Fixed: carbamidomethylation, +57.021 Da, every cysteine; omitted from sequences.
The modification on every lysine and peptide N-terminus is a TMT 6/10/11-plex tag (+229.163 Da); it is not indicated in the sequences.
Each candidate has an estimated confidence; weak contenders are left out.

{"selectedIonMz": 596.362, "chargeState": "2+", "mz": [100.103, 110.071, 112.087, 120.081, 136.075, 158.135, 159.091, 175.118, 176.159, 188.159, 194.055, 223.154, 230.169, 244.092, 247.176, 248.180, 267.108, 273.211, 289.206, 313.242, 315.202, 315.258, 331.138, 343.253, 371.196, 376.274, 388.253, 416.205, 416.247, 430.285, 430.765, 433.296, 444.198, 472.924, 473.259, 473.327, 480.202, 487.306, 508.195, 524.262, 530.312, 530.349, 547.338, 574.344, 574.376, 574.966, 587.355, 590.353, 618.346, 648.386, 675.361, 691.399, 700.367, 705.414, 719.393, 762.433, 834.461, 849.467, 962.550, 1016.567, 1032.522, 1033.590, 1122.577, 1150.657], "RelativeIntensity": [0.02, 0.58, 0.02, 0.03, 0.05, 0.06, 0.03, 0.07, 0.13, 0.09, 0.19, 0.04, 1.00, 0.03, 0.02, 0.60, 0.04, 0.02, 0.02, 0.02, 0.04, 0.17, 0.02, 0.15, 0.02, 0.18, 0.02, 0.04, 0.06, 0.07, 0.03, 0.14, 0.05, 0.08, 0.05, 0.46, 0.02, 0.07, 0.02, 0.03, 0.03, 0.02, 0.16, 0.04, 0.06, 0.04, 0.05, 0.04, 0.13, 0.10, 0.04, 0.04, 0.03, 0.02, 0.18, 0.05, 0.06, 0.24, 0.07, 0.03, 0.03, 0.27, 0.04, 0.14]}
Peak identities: 376.274 = y1+ +K | 473.327 = y2+ +P | 574.376 = y3+ +T | 705.414 = y4+ +M | 762.433 = y5+ +G | 849.467 = y6+ +S | 343.253 = b1+ +I | 430.285 = b2+ +S | 487.306 = b3+ +G | 618.346 = b4+ +M | 719.393 = b5+ +T | 315.258 = a1+ | 590.353 = a4+ | 691.399 = a5+ | 587.355 = p-H2O++ | 230.169 = intact tag
Shortlist:
1. ISGMTPK (prob. 99%)
PTMs: only the fixed ones; Calculated mass: 1190.7099 Da; Matched intensity: 43%; Cleavages seen: 6 of 6; Protein: Uncharacterized protein (NEMVEDRAFT_v1g241555, A7RYG2); Taxon: Nematostella vectensis; Neutral mass: 1190.709 Da

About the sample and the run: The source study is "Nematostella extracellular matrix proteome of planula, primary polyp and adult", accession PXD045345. The sample was sourced from Nematostella vectensis. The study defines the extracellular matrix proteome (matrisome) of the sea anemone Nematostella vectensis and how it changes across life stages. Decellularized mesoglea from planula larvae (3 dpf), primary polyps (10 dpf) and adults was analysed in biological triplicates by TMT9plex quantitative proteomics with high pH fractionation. The sample: material: decellularized mesoglea (extracellular matrix). enzyme=trypsin. Tandem mass spectra were obtained on Q Exactive.